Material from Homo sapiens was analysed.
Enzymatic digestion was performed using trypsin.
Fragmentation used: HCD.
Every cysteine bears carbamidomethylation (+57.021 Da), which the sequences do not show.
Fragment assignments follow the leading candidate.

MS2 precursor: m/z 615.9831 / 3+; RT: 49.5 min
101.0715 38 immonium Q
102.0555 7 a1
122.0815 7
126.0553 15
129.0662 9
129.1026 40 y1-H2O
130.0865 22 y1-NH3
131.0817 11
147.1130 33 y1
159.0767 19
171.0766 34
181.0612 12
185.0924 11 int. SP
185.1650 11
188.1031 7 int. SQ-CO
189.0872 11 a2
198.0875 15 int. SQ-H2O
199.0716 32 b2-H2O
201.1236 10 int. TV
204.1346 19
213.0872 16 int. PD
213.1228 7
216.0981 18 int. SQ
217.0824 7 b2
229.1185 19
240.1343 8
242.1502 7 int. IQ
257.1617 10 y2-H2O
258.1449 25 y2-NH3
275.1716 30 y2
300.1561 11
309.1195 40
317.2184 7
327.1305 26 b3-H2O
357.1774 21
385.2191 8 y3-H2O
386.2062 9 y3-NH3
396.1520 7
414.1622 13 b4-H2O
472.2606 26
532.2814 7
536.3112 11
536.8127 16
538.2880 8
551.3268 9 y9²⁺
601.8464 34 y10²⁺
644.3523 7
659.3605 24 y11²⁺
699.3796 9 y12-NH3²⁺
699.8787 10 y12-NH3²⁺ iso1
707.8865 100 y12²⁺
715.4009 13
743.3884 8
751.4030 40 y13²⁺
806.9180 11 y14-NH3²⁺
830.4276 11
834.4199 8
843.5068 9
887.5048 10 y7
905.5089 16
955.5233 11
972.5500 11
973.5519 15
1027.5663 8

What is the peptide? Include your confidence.
- ESQSPDTTIQRTVQQK, probability 0.99

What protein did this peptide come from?
Transportin-1 (TNPO1, Q92973), residues 29 to 44.

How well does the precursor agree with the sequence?
The deviation from the calculated m/z of 615.9815 is +2.5 ppm.

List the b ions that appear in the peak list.
b2.

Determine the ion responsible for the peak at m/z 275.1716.
For m/z 275.1716, the assignment is y2: the last 2 residues (QK), charge 1+.